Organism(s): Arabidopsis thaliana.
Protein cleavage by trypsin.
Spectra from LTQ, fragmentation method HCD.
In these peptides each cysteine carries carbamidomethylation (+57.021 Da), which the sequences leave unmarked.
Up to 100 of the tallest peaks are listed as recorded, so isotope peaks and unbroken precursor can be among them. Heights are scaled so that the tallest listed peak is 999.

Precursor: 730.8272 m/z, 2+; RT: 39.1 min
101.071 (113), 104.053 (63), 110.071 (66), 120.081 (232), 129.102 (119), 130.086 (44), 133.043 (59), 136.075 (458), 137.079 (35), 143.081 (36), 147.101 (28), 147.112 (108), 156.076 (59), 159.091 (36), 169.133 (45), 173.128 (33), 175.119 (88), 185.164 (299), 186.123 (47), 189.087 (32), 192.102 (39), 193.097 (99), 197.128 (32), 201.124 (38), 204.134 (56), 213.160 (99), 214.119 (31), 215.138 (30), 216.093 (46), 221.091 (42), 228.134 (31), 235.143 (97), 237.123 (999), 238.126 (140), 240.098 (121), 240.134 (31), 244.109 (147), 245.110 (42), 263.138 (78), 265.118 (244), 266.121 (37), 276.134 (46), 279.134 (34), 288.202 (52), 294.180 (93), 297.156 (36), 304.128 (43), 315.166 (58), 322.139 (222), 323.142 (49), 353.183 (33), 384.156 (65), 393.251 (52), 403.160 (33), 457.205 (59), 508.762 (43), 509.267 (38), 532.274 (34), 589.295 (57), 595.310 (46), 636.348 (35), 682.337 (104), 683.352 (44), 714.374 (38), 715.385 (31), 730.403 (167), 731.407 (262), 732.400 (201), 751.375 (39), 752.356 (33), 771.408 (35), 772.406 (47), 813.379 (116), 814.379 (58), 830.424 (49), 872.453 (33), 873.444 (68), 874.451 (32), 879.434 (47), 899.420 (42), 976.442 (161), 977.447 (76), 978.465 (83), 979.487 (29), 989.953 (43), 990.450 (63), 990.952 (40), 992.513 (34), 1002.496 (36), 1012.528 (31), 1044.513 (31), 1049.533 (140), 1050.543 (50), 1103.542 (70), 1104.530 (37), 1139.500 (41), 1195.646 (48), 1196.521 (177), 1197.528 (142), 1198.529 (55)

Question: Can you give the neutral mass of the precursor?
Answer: Computed: 1459.640 Da. Method: (m/z − 1.00728) × 2.

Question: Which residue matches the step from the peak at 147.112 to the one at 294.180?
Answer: The two peaks differ by 147.068; this matches phenylalanine (F), residue mass 147.068.

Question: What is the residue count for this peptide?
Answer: Peptide length = 12 residues.

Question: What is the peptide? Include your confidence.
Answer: TYGYYMSSDVFK, probability 0.99

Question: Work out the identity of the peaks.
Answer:
147.11  y1
294.18  y2
393.25  y3
595.31  y5
682.34  y6
813.38  y7
976.44  y8
1139.50  y9
1196.52  y10
265.12  b2
322.14  b3
129.10  y1-18
130.09  y1-17
304.13  b3-18
237.12  a2
193.10  int(YG-28)
221.09  int(YG)
384.16  int(YGY)
104.05  immonium M
120.08  immonium F
136.08  immonium Y
137.08  immonium Y+i
238.13  a2+i
266.12  b2+i
323.14  b3+i
814.38  y7+i
977.45  y8+i
1197.53  y10+i
1198.53  y10+2i

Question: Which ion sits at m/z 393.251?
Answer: The m/z 393.251 peak is y3, meaning the last 3 residues (VFK), charge 1+.

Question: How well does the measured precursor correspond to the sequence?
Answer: The theoretical value, m/z 730.8238, yields a relative error of +4.7 ppm.